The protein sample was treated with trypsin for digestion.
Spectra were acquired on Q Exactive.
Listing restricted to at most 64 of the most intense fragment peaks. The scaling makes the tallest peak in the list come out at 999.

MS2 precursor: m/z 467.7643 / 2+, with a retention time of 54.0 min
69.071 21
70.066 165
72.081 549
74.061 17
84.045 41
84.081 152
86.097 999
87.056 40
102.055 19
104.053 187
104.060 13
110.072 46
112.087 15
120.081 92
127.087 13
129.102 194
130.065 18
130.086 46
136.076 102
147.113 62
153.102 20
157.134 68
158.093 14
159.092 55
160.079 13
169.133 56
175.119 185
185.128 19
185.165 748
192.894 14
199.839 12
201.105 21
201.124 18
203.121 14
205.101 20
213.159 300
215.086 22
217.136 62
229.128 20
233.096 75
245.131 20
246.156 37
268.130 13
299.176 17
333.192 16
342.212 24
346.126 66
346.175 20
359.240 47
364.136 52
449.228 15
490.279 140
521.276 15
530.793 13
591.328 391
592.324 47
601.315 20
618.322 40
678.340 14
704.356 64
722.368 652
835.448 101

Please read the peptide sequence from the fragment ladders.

A precursor at m/z 467.7643 with charge 2+ means a neutral mass of 933.514 Da.

The y series goes from the C-terminus, and its starting value is water plus a proton (19.018):
y1 175.119: +156.101 = R
y2 246.156: +71.037 = A
y3 359.240: +113.084 = L/I
y4 490.279: +131.039 = M
y5 591.328: +101.049 = T
y6 722.368: +131.040 = M
y7 835.448: +113.080 = L/I
Going from the last y ion to the whole peptide (MH+): 99.07 = V

The matching sequence is VLMTMIAR, which has a calculated mass of 933.514 Da. The mass differences alone cannot distinguish L from I.

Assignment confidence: 99%
Ions assigned: 72.081 [immonium V]; 74.061 [immonium T]; 86.097 [immonium L/I]; 104.053 [immonium M]; 112.087 [immonium R-NH3]; 157.134 [internal IA-CO]; 158.093 [y_1-NH3]; 175.119 [y_1]; 185.128 [internal IA]; 185.165 [a_2]; 205.101 [internal MT-CO]; 213.159 [b_2]; 215.086 [internal MT-H2O]; 217.136 [internal LM-CO]; 229.128 [y_2-NH3]; 233.096 [internal MT]; 245.131 [internal LM]; 246.156 [y_2]; 342.212 [y_3-NH3]; 346.126 [internal MTM-H2O]; 359.240 [y_3]; 364.136 [internal MTM]; 490.279 [y_4]; 591.328 [y_5]; 704.356 [y_6-H2O]; 722.368 [y_6]; 835.448 [y_7]